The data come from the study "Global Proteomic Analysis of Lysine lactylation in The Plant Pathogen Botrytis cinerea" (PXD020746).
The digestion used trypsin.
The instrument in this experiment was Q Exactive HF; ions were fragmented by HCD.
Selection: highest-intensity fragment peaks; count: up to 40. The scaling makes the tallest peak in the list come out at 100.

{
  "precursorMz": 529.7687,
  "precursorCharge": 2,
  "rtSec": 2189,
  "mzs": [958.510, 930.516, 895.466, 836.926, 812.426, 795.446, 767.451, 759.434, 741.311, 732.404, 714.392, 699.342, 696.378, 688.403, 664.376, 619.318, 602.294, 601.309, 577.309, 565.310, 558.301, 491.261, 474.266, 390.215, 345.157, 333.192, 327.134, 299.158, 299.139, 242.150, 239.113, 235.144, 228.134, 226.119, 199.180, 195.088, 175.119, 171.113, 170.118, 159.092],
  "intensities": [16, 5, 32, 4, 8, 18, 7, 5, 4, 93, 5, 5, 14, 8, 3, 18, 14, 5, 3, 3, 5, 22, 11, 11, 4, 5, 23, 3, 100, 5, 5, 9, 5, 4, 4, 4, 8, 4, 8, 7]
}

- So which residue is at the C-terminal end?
  K = lysine.

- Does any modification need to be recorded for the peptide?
  No, there is none to report.

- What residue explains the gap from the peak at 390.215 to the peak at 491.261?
  The interval measures 101.046 and matches threonine (T), residue mass 101.048.

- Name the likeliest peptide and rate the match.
  1. YYLQTGWK - secure

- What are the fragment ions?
  a2: 299.139
y6: 732.404
y7: 895.466
b2: 327.134
y4: 491.261
y5: 619.318
y5-17: 602.294
y3: 390.215
immonium W: 159.092
y6-18: 714.392
y2: 333.192
y5-18: 601.309
int(LQ): 242.150
int(TGW): 345.157

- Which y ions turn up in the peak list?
  y2, y3, y4, y5, y6 and y7.